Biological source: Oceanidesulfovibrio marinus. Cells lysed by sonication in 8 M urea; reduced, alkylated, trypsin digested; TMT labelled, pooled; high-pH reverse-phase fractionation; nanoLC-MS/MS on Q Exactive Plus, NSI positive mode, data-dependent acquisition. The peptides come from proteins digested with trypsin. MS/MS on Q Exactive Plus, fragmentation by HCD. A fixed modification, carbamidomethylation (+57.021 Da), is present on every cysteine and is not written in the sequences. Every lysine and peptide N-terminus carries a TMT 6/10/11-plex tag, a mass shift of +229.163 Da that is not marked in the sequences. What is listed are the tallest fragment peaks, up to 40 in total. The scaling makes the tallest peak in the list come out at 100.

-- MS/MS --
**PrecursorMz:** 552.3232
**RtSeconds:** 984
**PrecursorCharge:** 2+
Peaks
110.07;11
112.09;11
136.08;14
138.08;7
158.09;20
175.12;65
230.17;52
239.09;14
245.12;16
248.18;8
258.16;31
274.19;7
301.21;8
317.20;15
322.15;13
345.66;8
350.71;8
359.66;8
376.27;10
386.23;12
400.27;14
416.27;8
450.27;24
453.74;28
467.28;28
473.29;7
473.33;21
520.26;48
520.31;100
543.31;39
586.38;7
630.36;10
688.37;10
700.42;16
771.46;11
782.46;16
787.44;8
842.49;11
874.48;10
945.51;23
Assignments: 175.12 (y1 +R); 787.44 (y8); 317.20 (b1 +S); 586.38 (b4 +LGV); 700.42 (b5 +N); 771.46 (b6 +A); 158.09 (y1-NH3); 543.31 (precursor-H2O++); 112.09 (imm. R-NH3); 230.17 (intact tag)
Best match: SLGVNATGR - 98%
Modifications: only the fixed ones | Elemental formula: C43[13C]4H83N14[15N]O15 | Theoretical neutral mass: 1102.6298 Da | Precursor mass error: +1.9 ppm | Explained intensity: 31% | Neutral mass: 1102.632 Da | Order taken from the database: L2-V4, T7-G8